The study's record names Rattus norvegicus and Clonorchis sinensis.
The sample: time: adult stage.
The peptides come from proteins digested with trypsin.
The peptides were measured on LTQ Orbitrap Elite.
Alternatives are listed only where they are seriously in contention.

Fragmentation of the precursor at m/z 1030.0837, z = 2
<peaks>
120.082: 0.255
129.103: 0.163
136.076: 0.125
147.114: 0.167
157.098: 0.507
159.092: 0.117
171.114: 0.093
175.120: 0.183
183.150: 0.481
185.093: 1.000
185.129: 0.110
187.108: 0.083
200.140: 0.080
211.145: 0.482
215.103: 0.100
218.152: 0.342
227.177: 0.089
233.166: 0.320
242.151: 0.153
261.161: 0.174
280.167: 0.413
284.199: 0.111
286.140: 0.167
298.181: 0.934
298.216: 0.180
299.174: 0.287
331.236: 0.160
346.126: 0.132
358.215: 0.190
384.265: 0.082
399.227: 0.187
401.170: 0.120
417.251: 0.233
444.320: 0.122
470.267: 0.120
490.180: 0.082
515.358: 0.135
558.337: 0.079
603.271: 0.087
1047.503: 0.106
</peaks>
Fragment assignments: immonium F (120.082), y1-H2O (129.103), y1 (147.114), a2 (157.098), internal-LG (171.114), internal-PI-CO (183.150), b2 (185.093), internal-LA (185.129), internal-DV-CO (187.108), y2-H2O (200.140), internal-PI (211.145), internal-DV (215.103), y2 (218.152), internal-LI (227.177), internal-IF-CO (233.166), internal-IF (261.161), b3-H2O (280.167), internal-VLA (284.199), internal-DVA (286.140), b3 (298.181), internal-LAL (298.216), y3 (331.236), internal-TED (346.126), internal-PIF (358.215), internal-ADVL (399.227), internal-DVAD (401.170), y4 (444.320), y5 (515.358), b5 (558.337), b10 (1047.503)
Top candidate: SPIFLGSTEDVADVLALIAK
Assignment confidence: 90%
Molecular formula: C94H155N21O30; Theoretical neutral mass: 2058.1249 Da; Stretches of unproven order: S1-P2, F4-L5, G6-D10, V11-L15